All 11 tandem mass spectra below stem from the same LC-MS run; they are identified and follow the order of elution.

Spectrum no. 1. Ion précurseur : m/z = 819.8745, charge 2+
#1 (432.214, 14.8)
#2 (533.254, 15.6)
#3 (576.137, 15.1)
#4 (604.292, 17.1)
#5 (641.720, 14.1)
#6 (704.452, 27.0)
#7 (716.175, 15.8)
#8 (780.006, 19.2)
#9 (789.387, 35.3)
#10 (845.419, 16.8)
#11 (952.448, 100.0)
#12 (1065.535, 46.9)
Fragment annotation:
* 432.214 = y3
* 789.387 = y7
* 952.448 = y8
* 1065.535 = y9
Best hit: ENSDQLYNAATQER (0.90)
Molecular formula: C66H103N21O28; Theoretical neutral mass: 1637.7281 Da; Explained intensity: 58%

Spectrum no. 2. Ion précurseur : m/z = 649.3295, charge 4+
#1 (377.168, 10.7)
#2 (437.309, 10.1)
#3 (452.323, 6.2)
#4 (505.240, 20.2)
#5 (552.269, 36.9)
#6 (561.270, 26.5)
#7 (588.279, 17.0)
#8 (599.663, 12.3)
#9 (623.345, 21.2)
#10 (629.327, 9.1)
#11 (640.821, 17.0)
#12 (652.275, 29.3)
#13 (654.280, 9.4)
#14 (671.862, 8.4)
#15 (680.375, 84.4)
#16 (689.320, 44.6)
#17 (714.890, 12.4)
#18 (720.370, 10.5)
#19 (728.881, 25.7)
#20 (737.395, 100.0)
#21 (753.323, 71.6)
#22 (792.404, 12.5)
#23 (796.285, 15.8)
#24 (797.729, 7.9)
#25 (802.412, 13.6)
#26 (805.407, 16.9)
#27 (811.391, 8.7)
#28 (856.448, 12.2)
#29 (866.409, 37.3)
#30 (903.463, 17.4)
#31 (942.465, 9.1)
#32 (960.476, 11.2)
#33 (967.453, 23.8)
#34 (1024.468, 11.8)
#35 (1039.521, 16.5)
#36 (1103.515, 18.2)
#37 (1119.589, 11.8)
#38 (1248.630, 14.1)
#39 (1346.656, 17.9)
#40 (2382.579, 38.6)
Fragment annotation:
* 505.240 = y4
* 652.275 = y5
* 753.323 = y6
* 377.168 = y6^2+
* 866.409 = y7
* 967.453 = y8
* 1024.468 = y9
* 561.270 = y10^2+
* 452.323 = b4
* 623.345 = b11^2+
* 680.375 = b12^2+
* 737.395 = b13^2+
* 588.279 = y5-64
* 802.412 = y7-64
* 903.463 = y8-64
* 960.476 = y9-64
* 1103.515 = y10-18
* 552.269 = y10-18^2+
* 671.862 = b12-17^2+
* 728.881 = b13-17^2+
* 805.407 = b15-18^2+
* 856.448 = b16-17^2+
Best hit: KPILLIHGEEDNNPGTLTM[Oxidation]QSDR (0.90)
Molecular formula: C109H180N32O39S; Theoretical neutral mass: 2593.2806 Da; Explained intensity: 69%

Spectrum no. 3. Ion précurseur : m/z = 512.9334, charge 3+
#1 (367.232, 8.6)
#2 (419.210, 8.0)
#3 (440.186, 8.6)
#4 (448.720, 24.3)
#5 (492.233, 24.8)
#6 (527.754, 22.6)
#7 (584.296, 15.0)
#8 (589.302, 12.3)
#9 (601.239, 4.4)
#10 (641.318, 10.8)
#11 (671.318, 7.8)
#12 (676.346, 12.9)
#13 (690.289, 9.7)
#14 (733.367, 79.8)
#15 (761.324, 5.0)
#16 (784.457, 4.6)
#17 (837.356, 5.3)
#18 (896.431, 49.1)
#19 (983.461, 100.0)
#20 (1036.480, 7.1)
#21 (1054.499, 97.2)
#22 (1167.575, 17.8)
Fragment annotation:
* 676.346 = y6
* 733.367 = y7
* 896.431 = y8
* 448.720 = y8^2+
* 983.461 = y9
* 492.233 = y9^2+
* 1054.499 = y10
* 527.754 = y10^2+
* 1167.575 = y11
* 584.296 = y11^2+
* 641.318 = y12^2+
* 1036.480 = y10-18
Best hit: AALNLASYGSSHAFK (0.99)
Molecular formula: C69H105N19O21; Theoretical neutral mass: 1535.7732 Da; Explained intensity: 86%

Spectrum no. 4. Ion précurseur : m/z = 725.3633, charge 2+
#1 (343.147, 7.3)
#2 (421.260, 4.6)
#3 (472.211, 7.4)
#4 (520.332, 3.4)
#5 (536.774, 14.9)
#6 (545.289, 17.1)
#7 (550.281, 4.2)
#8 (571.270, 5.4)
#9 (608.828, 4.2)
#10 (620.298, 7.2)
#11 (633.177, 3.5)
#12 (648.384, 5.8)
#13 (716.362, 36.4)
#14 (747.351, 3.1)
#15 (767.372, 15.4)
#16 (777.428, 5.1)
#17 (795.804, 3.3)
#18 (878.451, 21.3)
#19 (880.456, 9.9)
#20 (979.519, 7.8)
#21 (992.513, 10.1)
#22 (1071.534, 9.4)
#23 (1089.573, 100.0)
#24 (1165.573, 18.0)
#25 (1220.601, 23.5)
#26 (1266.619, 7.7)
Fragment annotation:
* 421.260 = y3
* 520.332 = y4
* 648.384 = y5
* 777.428 = y6
* 992.513 = y8
* 1089.573 = y9
* 545.289 = y9^2+
* 1220.601 = y10
* 536.774 = y9-17^2+
* 343.147 = b3-18
* 716.362 = precursor-18^2+
Best hit: QTMPNTEQVFVR (0.99)
Molecular formula: C62H100N18O20S; Theoretical neutral mass: 1448.7082 Da; Explained intensity: 64%

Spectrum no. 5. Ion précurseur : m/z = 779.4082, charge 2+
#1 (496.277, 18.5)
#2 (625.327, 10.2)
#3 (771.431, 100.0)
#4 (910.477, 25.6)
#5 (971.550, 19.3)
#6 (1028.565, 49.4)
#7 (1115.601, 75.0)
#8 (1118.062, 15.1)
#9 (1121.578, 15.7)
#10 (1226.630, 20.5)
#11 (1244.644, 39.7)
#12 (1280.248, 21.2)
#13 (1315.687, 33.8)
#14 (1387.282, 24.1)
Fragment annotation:
* 771.431 = y7
* 971.550 = y9
* 1028.565 = y10
* 1115.601 = y11
* 1244.644 = y12
* 1315.687 = y13
* 1226.630 = y12-18
* 496.277 = int(PADVI)
* 625.327 = int(PADVIE)
Best hit: LEAESGSLPADVIEK (0.90)
Molecular formula: C67H112N16O26; Theoretical neutral mass: 1556.7934 Da; Explained intensity: 78%

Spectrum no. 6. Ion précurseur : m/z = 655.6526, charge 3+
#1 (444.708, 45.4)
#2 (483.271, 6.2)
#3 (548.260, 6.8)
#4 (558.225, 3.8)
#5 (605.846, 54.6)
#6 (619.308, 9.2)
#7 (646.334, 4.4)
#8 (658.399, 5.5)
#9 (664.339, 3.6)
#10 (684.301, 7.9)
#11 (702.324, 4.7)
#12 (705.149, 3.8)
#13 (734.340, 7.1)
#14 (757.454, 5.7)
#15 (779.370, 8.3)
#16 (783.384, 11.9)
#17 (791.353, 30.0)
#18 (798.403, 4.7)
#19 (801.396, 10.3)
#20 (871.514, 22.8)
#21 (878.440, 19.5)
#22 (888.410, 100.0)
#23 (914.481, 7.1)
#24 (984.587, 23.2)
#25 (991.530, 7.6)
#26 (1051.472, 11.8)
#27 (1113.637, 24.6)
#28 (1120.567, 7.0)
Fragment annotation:
* 619.308 = y6
* 734.340 = y7
* 791.353 = y8
* 888.410 = y9
* 444.708 = y9^2+
* 1051.472 = y10
* 702.324 = b6
* 801.396 = b7
* 914.481 = b8
* 783.384 = b7-18
Best hit: AQQIC[Carbamidomethyl]TVLYPGDATENGK (0.90)
Molecular formula: C83H133N23O30S; Theoretical neutral mass: 1963.9309 Da; Explained intensity: 52%

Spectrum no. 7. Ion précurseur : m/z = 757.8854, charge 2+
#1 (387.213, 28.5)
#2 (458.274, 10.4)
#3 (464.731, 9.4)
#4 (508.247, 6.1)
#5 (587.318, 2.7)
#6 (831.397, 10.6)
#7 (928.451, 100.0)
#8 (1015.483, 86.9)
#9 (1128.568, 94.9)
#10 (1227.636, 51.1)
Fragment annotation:
* 458.274 = y4
* 831.397 = y8
* 928.451 = y9
* 464.731 = y9^2+
* 1015.483 = y10
* 508.247 = y10^2+
* 1128.568 = y11
* 1227.636 = y12
* 587.318 = b5
Best hit: TWVISPGSNDVSPR (0.90)
Molecular formula: C66H103N19O22; Theoretical neutral mass: 1513.7525 Da; Explained intensity: 93%

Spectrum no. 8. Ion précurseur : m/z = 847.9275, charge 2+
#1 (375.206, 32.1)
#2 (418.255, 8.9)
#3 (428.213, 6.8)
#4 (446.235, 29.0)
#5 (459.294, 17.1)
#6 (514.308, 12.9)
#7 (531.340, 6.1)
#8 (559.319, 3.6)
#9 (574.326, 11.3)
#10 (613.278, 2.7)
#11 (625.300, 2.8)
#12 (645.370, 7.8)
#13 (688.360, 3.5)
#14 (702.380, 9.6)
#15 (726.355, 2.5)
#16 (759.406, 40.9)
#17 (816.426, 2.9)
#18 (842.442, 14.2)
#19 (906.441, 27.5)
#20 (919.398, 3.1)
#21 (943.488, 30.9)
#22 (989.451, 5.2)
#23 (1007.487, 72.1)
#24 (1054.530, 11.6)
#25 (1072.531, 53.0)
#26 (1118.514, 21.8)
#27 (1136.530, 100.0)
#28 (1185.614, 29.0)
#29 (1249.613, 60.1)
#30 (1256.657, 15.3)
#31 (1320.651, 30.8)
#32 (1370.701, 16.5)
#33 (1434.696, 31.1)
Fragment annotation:
* 459.294 = y4
* 574.326 = y5
* 702.380 = y7
* 759.406 = y8
* 906.441 = y9
* 1007.487 = y10
* 1136.530 = y11
* 1249.613 = y12
* 625.300 = y12^2+
* 1320.651 = y13
* 1434.696 = y14
* 375.206 = b3
* 446.235 = b4
* 559.319 = b5
* 688.360 = b6
* 842.442 = y9-64
* 943.488 = y10-64
* 1072.531 = y11-64
* 1118.514 = y11-18
* 1185.614 = y12-64
* 1256.657 = y13-64
* 1370.701 = y14-64
* 428.213 = int(NALE)
Best hit: FLNALETM[Oxidation]GGADQLAK (0.99)
Molecular formula: C73H119N19O25S; Theoretical neutral mass: 1693.8345 Da; Explained intensity: 91%

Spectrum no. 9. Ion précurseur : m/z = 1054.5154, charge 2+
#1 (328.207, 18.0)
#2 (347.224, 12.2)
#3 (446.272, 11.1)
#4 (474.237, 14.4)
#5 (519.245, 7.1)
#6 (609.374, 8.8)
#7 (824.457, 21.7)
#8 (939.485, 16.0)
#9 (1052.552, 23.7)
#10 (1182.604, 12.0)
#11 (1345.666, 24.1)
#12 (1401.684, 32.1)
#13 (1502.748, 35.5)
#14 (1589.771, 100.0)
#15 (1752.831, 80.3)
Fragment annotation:
* 347.224 = y3
* 824.457 = y8
* 939.485 = y9
* 1052.552 = y10
* 1401.684 = y13
* 1502.748 = y14
* 1589.771 = y15
* 1752.831 = y16
Best hit: AGNIYSTGYELDGSAYVISK (0.90)
Molecular formula: C94H142N22O33; Theoretical neutral mass: 2107.0110 Da; Explained intensity: 77%

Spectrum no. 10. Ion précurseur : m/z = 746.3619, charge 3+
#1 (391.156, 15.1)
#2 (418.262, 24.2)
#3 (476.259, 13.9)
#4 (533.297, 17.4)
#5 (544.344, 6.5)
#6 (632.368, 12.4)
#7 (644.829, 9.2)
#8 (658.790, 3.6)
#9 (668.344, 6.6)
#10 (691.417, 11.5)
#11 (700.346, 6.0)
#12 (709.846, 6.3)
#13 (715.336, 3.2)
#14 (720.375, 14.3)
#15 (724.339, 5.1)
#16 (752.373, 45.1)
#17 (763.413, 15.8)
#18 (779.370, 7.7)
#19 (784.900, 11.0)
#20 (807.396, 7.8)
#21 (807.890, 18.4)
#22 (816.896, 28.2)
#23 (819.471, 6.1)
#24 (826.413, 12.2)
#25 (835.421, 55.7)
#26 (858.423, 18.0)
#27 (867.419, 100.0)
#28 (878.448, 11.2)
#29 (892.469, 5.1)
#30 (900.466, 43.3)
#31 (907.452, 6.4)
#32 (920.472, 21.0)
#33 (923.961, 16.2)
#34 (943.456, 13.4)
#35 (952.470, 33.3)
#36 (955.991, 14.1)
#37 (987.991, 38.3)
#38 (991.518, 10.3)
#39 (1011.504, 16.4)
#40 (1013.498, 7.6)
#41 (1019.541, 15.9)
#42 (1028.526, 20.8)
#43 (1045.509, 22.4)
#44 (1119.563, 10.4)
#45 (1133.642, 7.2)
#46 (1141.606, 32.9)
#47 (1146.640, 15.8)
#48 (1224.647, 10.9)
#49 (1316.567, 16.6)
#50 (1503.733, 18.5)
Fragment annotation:
* 418.262 = y4
* 533.297 = y5
* 632.368 = y6
* 763.413 = y7
* 900.466 = y8
* 1028.526 = y9
* 1141.606 = y10
* 644.829 = y11^2+
* 1503.733 = y13
* 752.373 = y13^2+
* 816.896 = y14^2+
* 867.419 = y15^2+
* 923.961 = y16^2+
* 952.470 = y17^2+
* 987.991 = y18^2+
* 1045.509 = y19^2+
* 1011.504 = y9-17
* 1224.647 = y11-64
* 700.346 = y12-17^2+
* 720.375 = y13-64^2+
* 784.900 = y14-64^2+
* 807.890 = y14-18^2+
* 835.421 = y15-64^2+
* 858.423 = y15-18^2+
* 920.472 = y17-64^2+
* 943.456 = y17-18^2+
* 955.991 = y18-64^2+
Best hit: FDAGLTESQM[Oxidation]IQHMVDLASK (0.99)
Molecular formula: C95H153N25O33S2; Theoretical neutral mass: 2236.0504 Da; Explained intensity: 76%

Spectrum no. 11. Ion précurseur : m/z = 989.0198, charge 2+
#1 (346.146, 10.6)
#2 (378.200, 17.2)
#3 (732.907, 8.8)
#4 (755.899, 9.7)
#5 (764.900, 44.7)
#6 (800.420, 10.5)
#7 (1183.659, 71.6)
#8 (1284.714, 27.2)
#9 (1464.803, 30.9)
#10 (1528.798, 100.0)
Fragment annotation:
* 1183.659 = y10
* 1284.714 = y11
* 1528.798 = y13
* 764.900 = y13^2+
* 800.420 = y14^2+
* 378.200 = b3
* 1464.803 = y13-64
* 732.907 = y13-64^2+
* 755.899 = y13-18^2+
* 346.146 = int(PM[Oxidation]T)
Best hit: TYIAPM[Oxidation]TPELVEQVIEK (0.90)
Molecular formula: C89H145N19O29S; Theoretical neutral mass: 1976.0176 Da; Explained intensity: 100%

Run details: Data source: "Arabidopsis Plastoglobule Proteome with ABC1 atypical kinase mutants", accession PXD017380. Biological source: Arabidopsis thaliana. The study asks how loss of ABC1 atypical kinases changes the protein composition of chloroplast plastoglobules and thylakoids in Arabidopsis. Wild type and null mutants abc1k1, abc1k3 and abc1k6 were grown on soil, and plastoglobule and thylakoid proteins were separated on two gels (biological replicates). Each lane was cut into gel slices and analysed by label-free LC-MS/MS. Sample conditions: strain: Col-0; time: 2.5 weeks growth; medium: soil, 16 hour photoperiod. Proteolytic enzyme: trypsin. The measurements were made on Q Exactive.